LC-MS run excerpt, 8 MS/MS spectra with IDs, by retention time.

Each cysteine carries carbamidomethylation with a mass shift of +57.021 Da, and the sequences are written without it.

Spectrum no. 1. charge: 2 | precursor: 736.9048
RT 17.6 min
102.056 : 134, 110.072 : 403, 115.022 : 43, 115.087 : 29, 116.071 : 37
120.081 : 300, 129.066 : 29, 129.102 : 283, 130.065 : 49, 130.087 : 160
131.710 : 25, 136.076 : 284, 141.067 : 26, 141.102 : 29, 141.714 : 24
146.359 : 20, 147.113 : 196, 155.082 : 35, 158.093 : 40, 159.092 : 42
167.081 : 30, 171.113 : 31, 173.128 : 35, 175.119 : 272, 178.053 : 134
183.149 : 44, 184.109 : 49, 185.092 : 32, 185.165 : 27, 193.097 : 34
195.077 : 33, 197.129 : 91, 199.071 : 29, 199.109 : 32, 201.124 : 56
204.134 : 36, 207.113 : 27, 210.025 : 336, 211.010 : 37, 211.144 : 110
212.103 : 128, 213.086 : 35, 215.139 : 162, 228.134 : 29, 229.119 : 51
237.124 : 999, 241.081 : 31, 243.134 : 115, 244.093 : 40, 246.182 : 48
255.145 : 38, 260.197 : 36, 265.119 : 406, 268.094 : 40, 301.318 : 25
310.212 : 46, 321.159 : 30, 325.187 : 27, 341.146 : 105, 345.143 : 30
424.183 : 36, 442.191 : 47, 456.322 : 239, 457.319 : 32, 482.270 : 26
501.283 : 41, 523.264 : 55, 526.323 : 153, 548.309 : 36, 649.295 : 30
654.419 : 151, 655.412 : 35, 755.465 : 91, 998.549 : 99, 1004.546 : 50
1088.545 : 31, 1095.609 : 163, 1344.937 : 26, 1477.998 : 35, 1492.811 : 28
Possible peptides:
#1 TYLPNETPTPLVK, very high, 99%
Modified residues: none
Error: +1.9 ppm
Residues whose order the peaks leave open: T1-Y2, N5-E6, P8-T9, P10-L11
Peak assignments:
- y_1, 147.11
- y_2, 246.18
- y_4, 456.32
- y_6, 654.42
- y_7, 755.47
- y_9, 998.55
- y_10, 1095.61
- y_10^2, 548.31
- b_2, 265.12
- y_1-H2O, 129.10
- y_1-NH3, 130.09
- a_2, 237.12
- int PLV, 310.21
- int LPN, 325.19
- int PNE, 341.15
- int NET, 345.14
- int PNET, 442.19
- imm E, 102.06
- imm Y, 136.08

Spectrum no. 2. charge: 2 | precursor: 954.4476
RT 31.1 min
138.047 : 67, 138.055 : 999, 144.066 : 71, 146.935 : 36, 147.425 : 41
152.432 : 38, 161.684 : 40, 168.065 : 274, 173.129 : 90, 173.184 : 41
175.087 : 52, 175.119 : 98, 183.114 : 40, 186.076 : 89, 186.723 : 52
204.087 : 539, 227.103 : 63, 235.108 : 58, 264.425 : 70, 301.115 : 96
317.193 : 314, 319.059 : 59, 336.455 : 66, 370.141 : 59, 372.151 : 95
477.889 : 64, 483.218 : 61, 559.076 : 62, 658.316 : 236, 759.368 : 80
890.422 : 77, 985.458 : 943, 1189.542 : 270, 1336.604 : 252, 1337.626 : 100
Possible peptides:
#1 SIDGGAAFGFPETPEDAAR, high, 90%
Modified residues: none
Error: +5.7 ppm
Residues whose order the peaks leave open: S1-F8, G9-F10, P11-E12, P14-D16
Peak assignments:
- y_1, 175.12
- y_3, 317.19
- y_6, 658.32
- y_7, 759.37
- y_9, 985.46
- y_11, 1189.54
- b_2-H2O, 183.11
- b_6-H2O, 483.22
- a_2, 173.13
- int PE, 227.10
- int DGGA, 301.12

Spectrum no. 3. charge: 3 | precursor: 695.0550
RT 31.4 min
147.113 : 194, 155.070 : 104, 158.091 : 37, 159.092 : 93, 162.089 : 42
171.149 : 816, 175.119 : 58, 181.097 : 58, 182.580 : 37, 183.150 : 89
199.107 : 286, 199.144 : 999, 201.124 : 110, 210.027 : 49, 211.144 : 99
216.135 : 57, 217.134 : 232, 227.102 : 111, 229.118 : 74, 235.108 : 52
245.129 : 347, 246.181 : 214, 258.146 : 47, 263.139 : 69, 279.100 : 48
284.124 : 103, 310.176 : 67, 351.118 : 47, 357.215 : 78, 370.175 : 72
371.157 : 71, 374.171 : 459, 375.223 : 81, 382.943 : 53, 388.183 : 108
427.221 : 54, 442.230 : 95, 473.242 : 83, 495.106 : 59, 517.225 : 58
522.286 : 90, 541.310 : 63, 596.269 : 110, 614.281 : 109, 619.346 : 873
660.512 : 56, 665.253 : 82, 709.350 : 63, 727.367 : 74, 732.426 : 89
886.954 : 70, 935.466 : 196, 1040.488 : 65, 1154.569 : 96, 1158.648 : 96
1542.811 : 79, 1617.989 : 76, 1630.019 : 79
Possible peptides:
#1 VVLPEGSKDPTVEIPFEVK, high, 90%
Modified residues: none
Error: +8.8 ppm
Residues whose order the peaks leave open: L3-D9, P10-E13, P15-F16
Peak assignments:
- y_1, 147.11
- y_2, 246.18
- y_3, 375.22
- y_5, 619.35
- y_5^2, 310.18
- y_6, 732.43
- y_10, 1158.65
- b_2, 199.14
- y_3-H2O, 357.22
- a_2, 171.15
- int PT-H2O, 181.10
- int LP-CO, 183.15
- int PT, 199.11
- int TV, 201.12
- int LP, 211.14
- int SK, 216.14
- int PF-CO, 217.13
- int PE, 227.10
- int VE, 229.12
- int PF, 245.13
- int PEG, 284.12
- int PEGS, 371.16
- int PFE, 374.17
- int GSKD, 388.18
- int PTVE, 427.22
- int KDPT, 442.23
- int PFEV, 473.24
- int PEGSKD, 614.28

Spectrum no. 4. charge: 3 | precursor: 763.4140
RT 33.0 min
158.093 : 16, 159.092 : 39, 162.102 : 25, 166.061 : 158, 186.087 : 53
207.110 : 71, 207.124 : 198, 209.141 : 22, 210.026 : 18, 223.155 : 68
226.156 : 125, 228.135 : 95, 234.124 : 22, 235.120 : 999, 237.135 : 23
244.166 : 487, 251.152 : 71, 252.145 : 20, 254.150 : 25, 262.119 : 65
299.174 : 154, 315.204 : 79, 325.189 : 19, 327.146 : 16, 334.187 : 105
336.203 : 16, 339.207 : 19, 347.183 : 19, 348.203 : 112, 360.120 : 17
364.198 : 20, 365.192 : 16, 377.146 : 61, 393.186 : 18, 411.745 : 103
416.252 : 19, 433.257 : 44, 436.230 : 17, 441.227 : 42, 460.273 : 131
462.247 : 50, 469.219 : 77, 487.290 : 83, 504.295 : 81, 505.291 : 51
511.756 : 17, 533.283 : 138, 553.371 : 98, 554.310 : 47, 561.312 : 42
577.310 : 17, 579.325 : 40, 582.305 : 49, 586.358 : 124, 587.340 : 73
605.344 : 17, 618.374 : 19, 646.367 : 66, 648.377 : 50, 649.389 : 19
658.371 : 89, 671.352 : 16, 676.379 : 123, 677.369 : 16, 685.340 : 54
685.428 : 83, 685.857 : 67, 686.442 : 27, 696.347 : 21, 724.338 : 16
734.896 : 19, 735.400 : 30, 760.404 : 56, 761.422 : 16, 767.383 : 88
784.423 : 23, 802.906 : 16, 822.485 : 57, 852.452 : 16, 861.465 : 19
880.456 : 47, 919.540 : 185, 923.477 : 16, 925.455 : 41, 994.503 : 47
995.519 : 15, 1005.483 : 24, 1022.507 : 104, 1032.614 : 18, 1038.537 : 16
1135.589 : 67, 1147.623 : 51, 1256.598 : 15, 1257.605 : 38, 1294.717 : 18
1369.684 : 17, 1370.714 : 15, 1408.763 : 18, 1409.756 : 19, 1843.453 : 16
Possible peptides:
#1 AYPHINAINFDLPHVVATAPK, very high, 99%
Modified residues: none
Error: +3.9 ppm
Residues whose order the peaks leave open: A1-H4, F10-D11, P20-K21
Peak assignments:
- y_2, 244.17
- y_3, 315.20
- y_4, 416.25
- y_5, 487.29
- y_6, 586.36
- y_7, 685.43
- y_8, 822.49
- y_8^2, 411.75
- y_9, 919.54
- y_9^2, 460.27
- y_10, 1032.61
- y_12, 1294.72
- y_13, 1408.76
- y_14^2, 761.42
- b_4, 469.22
- b_5, 582.31
- b_6, 696.35
- b_7, 767.38
- b_9, 994.50
- b_11, 1256.60
- b_12, 1369.68
- y_2-H2O, 226.16
- a_2, 207.11
- a_4, 441.23
- a_5, 554.31
- int INA, 299.17
- int PHV, 334.19
- int HVV, 336.20
- int PHI, 348.20
- int HIN, 365.19
- int NFD, 377.15
- int PHVV, 433.26
- int HINA, 436.23
- int PHIN, 462.25
- int PHVVA, 504.30
- int PHINA, 533.28
- int PHVVAT, 605.34
- int PHINAI, 646.37
- y_13 13C, 1409.76

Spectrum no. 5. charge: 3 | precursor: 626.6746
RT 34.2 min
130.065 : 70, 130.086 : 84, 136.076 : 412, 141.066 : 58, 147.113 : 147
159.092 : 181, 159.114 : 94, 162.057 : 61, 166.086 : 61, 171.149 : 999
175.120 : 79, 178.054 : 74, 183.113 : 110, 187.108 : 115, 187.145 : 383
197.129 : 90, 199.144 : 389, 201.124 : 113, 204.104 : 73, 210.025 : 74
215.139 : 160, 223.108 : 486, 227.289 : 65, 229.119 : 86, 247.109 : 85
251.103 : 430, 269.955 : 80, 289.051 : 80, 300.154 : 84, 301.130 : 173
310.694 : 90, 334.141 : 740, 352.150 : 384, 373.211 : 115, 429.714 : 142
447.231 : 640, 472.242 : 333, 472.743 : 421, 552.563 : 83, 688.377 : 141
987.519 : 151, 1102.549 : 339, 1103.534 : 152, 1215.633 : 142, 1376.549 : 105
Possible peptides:
#1 VVSYTIIDGELLQHYK, high, 90%
Modified residues: none
Error: +4.5 ppm
Residues whose order the peaks leave open: S3-I6, G9-L11, L12-Q13, H14-Y15
Peak assignments:
- y_1, 147.11
- y_3, 447.23
- y_5, 688.38
- y_8, 987.52
- y_9, 1102.55
- y_10, 1215.63
- b_2, 199.14
- y_1-NH3, 130.09
- a_2, 171.15
- int GEL, 300.15
- int SYT-H2O, 334.14
- int SYT, 352.15
- imm Y, 136.08

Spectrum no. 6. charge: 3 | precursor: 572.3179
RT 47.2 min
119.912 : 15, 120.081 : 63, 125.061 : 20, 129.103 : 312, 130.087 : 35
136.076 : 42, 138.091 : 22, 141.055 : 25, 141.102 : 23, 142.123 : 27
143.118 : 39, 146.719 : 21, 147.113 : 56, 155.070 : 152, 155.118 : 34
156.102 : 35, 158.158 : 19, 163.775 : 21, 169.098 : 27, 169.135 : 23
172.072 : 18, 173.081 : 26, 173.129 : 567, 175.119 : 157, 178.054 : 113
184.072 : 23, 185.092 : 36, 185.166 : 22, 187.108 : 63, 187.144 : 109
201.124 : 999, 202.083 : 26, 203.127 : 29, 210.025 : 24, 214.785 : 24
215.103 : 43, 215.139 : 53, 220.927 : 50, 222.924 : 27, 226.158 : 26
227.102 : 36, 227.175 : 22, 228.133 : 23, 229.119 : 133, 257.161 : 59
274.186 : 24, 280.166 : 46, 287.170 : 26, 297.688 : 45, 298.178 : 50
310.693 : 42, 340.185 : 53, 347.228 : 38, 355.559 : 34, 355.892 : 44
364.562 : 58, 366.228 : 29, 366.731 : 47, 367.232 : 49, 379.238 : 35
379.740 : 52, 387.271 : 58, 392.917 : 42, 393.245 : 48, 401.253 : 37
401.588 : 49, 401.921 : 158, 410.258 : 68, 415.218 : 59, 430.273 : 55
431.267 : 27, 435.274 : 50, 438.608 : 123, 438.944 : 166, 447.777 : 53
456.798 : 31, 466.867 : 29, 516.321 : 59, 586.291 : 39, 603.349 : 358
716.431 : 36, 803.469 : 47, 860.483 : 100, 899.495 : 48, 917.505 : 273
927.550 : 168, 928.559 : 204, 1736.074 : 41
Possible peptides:
#1 SLVDVGGGIGGSLSEIVR, very high, 99%
Modified residues: none
Error: +3.4 ppm
Residues whose order the peaks leave open: S1-L2, V3-D4, V5-I9, S14-E15
Peak assignments:
- y_1, 175.12
- y_2, 274.19
- y_3, 387.27
- y_5, 603.35
- y_6, 716.43
- y_7, 803.47
- y_8, 860.48
- y_9, 917.51
- b_2, 201.12
- b_4, 415.22
- y_2-NH3, 257.16
- y_9-H2O, 899.50
- a_2, 173.13
- int GGG, 172.07
- int GGS-H2O, 184.07
- int VD-CO, 187.11
- int GGS, 202.08
- int VD, 215.10
- int GGI, 228.13

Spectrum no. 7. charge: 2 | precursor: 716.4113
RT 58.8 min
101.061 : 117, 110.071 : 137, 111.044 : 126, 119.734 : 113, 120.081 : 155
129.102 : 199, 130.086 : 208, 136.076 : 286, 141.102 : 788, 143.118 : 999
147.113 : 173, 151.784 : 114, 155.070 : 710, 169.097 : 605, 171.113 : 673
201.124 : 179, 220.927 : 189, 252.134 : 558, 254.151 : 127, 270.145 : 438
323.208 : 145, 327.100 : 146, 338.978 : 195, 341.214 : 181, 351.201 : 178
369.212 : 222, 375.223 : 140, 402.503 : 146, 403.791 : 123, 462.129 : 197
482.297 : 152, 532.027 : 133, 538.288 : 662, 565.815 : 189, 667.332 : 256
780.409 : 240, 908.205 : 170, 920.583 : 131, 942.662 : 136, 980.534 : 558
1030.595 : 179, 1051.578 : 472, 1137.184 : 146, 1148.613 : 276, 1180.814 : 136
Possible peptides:
#1 GIIPATVLEYLDK, very high, 99%
Modified residues: none
Error: +4.2 ppm
Residues whose order the peaks leave open: G1-I2, T6-V7, L11-D12
Peak assignments:
- y_1, 147.11
- y_3, 375.22
- y_4, 538.29
- y_5, 667.33
- y_6, 780.41
- y_8, 980.53
- y_9, 1051.58
- y_10, 1148.61
- b_2, 171.11
- y_1-H2O, 129.10
- y_1-NH3, 130.09
- y_10-H2O^2, 565.82
- a_2, 143.12
- int PA-CO, 141.10
- int PA, 169.10
- int TV, 201.12
- int PAT-H2O, 252.13
- int PAT, 270.15
- int PATV, 369.21
- int PATVL, 482.30
- imm Y, 136.08

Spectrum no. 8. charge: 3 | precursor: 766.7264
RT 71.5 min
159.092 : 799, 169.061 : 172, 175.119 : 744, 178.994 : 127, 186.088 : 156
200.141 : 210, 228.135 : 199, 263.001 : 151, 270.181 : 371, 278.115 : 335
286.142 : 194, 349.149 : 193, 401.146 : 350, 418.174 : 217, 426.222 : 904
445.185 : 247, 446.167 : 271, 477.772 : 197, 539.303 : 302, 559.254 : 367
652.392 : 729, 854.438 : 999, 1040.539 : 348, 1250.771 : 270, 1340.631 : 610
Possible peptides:
#1 QGYNIVGIIGDQWSDLLGGHR, high, 90%
Modified residues: none
Error: +0.9 ppm
Residues whose order the peaks leave open: Q1-G2, N4-I9, G10-Q12, S14-D15, G18-H20
Peak assignments:
- y_1, 175.12
- y_4, 426.22
- y_5, 539.30
- y_6, 652.39
- y_8, 854.44
- y_9, 1040.54
- y_12, 1340.63
- b_2, 186.09
- b_3, 349.15
- b_2-NH3, 169.06
- b_4-H2O, 445.19
- b_4-NH3, 446.17
- b_5-NH3, 559.25
- int NI-CO, 200.14
- int NI, 228.14
- int IVG, 270.18
- int YN, 278.12
- int IGD, 286.14
- imm W, 159.09

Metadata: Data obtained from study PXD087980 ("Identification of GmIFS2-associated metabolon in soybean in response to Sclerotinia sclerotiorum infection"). Sample from Glycine max. The study looks for proteins that associate with soybean isoflavone synthase 2 (GmIFS2) in stems infected with Sclerotinia sclerotiorum, to characterise the isoflavonoid metabolon linked to glyceollin biosynthesis. GmIFS2-YFP transgenic plants were pulled down with anti-GFP beads and compared with wild-type extracts spiked with recombinant YFP, with three biological replicates per group. The peptides result from digestion with trypsin. Which instrument? Q Exactive.